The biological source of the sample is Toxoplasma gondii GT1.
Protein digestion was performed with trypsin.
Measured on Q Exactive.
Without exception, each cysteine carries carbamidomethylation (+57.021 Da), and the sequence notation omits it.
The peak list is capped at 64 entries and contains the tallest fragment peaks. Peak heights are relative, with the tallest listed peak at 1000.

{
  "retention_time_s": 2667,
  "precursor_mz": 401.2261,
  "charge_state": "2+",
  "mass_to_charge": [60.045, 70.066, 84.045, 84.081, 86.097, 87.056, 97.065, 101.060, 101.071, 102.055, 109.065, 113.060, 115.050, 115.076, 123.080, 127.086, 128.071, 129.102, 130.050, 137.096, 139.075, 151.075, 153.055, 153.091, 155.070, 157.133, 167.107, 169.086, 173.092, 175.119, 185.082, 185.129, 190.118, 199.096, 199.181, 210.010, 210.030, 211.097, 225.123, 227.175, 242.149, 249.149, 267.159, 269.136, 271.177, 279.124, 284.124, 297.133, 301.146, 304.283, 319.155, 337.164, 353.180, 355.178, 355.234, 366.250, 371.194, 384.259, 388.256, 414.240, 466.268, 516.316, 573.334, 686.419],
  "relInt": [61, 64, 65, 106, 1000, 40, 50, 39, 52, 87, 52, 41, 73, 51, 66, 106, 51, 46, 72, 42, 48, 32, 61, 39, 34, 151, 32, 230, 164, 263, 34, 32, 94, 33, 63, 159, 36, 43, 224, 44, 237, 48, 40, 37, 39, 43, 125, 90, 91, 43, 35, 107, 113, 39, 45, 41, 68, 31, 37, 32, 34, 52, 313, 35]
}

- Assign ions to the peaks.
  175.119 [y1+ +R], 516.316 [y4+ +VEL], 573.334 [y5+ +G], 686.419 [y6+ +I], 271.177 [y2-NH3+], 84.045 [Imm-E-H2O], 86.097 [Imm-L/I], 102.055 [Imm-E]

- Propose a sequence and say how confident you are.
  1) DIGVELR (fairly high)

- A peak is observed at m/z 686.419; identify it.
  Peak at m/z 686.419, assigned y6+: the last 6 residues (IGVELR), charge 1+.

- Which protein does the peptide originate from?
  Rhoptry neck protein RON8 (TGGT1_306060, A0A125YNG1), residues 1237 to 1243.

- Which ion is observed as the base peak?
  Peak m/z 86.097 -> Imm-L/I: the immonium ion of leucine or isoleucine.